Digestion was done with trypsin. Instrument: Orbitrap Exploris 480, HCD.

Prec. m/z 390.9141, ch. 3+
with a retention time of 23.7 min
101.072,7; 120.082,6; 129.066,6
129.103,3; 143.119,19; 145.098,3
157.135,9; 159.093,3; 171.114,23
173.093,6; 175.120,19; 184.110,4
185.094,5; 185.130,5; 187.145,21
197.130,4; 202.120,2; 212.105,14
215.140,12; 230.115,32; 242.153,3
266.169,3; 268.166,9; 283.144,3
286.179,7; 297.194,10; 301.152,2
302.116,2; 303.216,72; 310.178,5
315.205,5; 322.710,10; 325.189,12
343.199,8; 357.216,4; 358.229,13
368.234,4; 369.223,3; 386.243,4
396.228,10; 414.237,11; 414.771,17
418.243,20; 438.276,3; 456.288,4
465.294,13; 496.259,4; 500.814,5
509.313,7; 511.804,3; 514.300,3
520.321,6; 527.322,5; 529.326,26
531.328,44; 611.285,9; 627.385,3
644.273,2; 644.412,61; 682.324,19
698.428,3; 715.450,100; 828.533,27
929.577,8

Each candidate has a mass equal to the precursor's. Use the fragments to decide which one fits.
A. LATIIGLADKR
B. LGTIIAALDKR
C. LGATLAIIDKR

Selected: C, LGATLAIIDKR. b and y ions with a match: 6 for A, 8 for B and 20 for C.

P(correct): 99%
Matched peaks:
- 715.450: y6
- 303.216: y2
- 644.412: y5
- 531.328: y4
- 230.115: int(GAT)
- 828.533: y7
- 529.326: y10(2+)
- 171.114: b2
- 187.145: int(TL-CO)
- 418.243: y3
- 143.119: a2
- 175.120: y1
- 414.771: y7(2+)
- 212.105: int(GAT-H2O)
- 358.229: y6(2+)
- 465.294: y8(2+)
- 215.140: int(TL)
- 325.189: b4-H2O
- 322.710: y5(2+)
- 268.166: int(ATL-H2O)
- 157.135: int(LA-CO)
- 343.199: b4
- 929.577: y8
- 509.313: b6-H2O
- 101.072: int(GA-CO)
- 286.179: int(ATL)
- 520.321: y10-H2O(2+)
- 173.093: int(AT)
- 129.066: int(GA)
- 500.814: y9(2+)
- 185.130: int(LA)
- 527.322: b6
- 315.205: a4
- 357.216: int(IDK)
- 197.130: int(TL-H2O)
- 456.288: b5
- 698.428: y6-NH3
- 514.300: y4-NH3
- 266.169: y4(2+)
- 242.153: b3
- 438.276: b5-H2O
- 145.098: int(AT-CO)
- 627.385: y5-NH3